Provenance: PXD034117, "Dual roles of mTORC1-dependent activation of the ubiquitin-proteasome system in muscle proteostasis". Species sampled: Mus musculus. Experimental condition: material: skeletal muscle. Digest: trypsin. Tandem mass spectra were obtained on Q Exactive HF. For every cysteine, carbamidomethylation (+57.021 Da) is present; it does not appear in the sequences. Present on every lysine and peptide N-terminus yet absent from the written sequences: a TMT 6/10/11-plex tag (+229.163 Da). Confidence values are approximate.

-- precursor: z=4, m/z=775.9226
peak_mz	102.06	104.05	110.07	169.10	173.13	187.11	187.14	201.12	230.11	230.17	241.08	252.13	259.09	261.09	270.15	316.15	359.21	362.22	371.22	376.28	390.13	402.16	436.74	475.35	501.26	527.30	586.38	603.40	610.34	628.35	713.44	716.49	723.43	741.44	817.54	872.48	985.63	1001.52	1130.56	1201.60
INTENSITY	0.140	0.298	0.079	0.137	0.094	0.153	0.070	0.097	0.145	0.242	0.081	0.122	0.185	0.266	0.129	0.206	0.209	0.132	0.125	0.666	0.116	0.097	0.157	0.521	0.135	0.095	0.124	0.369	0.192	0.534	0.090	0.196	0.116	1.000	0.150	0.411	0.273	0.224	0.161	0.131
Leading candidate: EPATIMEEAVSIDVTQGDPATLQVK [almost certain, 99%]
Chemical formula: C129[13C]8H228N30[15N]2O46S
Bonds covered: 14 of 24
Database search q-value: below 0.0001
Taxon: Mus musculus
Order not fixed by the main ion series: P2-A3, V10-D18, P19-A20
Explained peaks: b5 at 741.44, y1 at 376.28, b4 at 628.35, y2 at 475.35, b6 at 872.48, y3 at 603.40, M immonium at 104.05, y7 at 985.63, int(ME) at 261.09, intact tag at 230.17, b7 at 1001.52, b1 at 359.21, int(SID) at 316.15, y4 at 716.49, b4-H2O at 610.34, int(EE) at 259.09, b8 at 1130.56, int(VS) at 187.11, y5 at 817.54, int(TQ) at 230.11, E immonium at 102.06, int(PA) at 169.10, b9 at 1201.60, int(PAT) at 270.15, y3-NH3 at 586.38, int(PAT-H2O) at 252.13, int(MEE) at 390.13, b5-H2O at 723.43, int(TQGD) at 402.16, int(SI) at 201.12, b3 at 527.30, int(SI-CO) at 173.13, a5 at 713.44, int(EE-H2O) at 241.08